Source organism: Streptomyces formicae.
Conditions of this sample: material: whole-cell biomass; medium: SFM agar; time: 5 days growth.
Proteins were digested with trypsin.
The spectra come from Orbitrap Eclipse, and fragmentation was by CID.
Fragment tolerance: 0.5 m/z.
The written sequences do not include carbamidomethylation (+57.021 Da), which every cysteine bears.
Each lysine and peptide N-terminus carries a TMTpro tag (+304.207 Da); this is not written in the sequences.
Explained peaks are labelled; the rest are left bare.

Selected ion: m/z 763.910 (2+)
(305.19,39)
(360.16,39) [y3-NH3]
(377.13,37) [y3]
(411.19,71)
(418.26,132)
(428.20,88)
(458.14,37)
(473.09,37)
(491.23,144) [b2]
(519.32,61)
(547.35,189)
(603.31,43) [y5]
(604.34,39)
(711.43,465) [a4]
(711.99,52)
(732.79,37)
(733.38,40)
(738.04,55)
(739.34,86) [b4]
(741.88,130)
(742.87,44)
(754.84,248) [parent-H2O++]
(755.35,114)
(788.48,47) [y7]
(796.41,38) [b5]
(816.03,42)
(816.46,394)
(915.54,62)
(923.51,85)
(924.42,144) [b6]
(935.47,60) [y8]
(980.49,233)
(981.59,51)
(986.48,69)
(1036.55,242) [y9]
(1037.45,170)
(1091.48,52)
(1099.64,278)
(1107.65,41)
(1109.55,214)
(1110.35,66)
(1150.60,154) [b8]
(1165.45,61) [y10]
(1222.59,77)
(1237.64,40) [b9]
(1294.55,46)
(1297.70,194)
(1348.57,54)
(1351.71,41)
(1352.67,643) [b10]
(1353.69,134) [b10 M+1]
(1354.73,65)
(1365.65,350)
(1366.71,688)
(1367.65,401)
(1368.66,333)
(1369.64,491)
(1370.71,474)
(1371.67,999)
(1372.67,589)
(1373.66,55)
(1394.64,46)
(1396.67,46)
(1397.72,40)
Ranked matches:
#1 GETFGQLLSDR [99%]
Molecular formula: C60[13C]7H108N16[15N]2O22
Monoisotopic mass: 1525.8061 Da
Explained intensity: 25%
Cleavages seen: 9 of 10
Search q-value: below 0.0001
Source protein: 2,3-dihydroxybenzoate-AMP ligase (KY5_3430, A0A291QA61)
Measured neutral mass: 1525.805 Da